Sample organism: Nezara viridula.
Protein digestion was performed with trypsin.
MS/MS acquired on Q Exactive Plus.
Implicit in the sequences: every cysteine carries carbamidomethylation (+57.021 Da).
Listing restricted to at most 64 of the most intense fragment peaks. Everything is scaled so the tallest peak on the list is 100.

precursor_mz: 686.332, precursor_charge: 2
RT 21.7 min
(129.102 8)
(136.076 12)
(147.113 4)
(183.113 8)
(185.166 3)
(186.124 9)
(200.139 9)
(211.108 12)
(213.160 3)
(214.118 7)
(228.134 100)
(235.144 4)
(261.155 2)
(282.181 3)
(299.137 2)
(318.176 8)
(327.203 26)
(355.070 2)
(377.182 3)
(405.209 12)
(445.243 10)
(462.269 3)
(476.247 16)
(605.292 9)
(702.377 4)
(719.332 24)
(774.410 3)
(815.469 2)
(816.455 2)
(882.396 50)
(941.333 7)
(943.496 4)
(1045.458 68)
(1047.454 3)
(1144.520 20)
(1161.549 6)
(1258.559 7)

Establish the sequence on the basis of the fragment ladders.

The uncharged mass of the precursor at m/z 686.332 (2+) is 1370.649 Da.

y ladder as read from the C-terminus, with water plus a proton (19.018) as the base:
y1 147.113: +128.095 = K
y? 261.155: +114.042 = a mass that would fit N, or G + G
y? 318.176: +57.021 = G
y? 405.209: +87.033 = S
y? 476.247: +71.038 = A
y? 605.292: +129.045 = E
y? 719.332: +114.040 = N
y? 882.396: +163.064 = Y
y? 1045.458: +163.062 = Y
y? 1144.520: +99.062 = V
y? 1258.559: +114.039 = N
Step from the last y ion to MH+: 113.10 = L/I

b series, reading in from the N-terminus, initial value a proton (1.007):
b2 228.134: +227.127 = tentatively A + R, or L/I + N, or Q + V, order unknown
b3 327.203: +99.069 = V

Together the steps give LNVYYNEASG(114.042 Da)K, with each open stretch written as its mass. Read L as L or I.

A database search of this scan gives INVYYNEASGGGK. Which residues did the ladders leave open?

Gap 114.042 -> GG (114.043)
Peptide mass: 1370.647 Da (calculated).

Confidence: very strong, 99%
Matched peaks: y1-H2O 129.102, imm(Y) 136.076, y1 147.113, y2-H2O 186.124, a2 200.139, b2-NH3 211.108, internal NV 214.118, b2 228.134, y3 261.155, y4 318.176, b3 327.203, internal NVY 377.182, y5 405.209, y6 476.247, y7 605.292, y8 719.332, y9 882.396, y10 1045.458, y11 1144.520, y12 1258.559